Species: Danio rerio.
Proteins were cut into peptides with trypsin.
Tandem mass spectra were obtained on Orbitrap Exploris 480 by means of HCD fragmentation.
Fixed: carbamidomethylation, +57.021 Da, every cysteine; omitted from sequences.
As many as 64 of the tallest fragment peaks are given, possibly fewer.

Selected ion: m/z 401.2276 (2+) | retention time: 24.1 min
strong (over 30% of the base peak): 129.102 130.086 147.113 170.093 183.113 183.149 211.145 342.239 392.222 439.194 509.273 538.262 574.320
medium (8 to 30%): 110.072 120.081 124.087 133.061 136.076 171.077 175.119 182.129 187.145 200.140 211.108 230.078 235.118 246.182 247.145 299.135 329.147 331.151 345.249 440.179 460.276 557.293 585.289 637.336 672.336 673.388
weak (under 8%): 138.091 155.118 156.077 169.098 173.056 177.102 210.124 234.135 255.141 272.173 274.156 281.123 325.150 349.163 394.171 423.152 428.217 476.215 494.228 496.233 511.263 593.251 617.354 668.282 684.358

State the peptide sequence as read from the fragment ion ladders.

The precursor m/z of 401.2276 at charge 2+ translates to a neutral mass of 800.441 Da.

y ladder as read from the C-terminus, with water plus a proton (19.018) as the base:
y1 147.113: +128.095 = K
y2 246.182: +99.069 = V
y3 345.249: +99.067 = V
y4 460.276: +115.027 = D
y5 574.320: +114.044 = N
y6 673.388: +99.068 = V
End of the y ladder to MH+: 128.06 = Q

The sequence assigned to this spectrum is QVNDVVK, and its computed mass is 800.439 Da.

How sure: confident
Assignments: 129.102 is y1-H2O; 130.086 is y1-NH3; 147.113 is y1; 200.140 is a2; 210.124 is b2-H2O; 211.108 is b2-NH3; 246.182 is y2; 325.150 is b3-NH3; 329.147 is internal VND; 345.249 is y3; 392.222 is precursor-H2O++; 428.217 is internal VNDV; 439.194 is b4-H2O; 440.179 is b4-NH3; 460.276 is y4; 538.262 is b5-H2O; 557.293 is y5-NH3; 574.320 is y5; 637.336 is b6-H2O; 673.388 is y6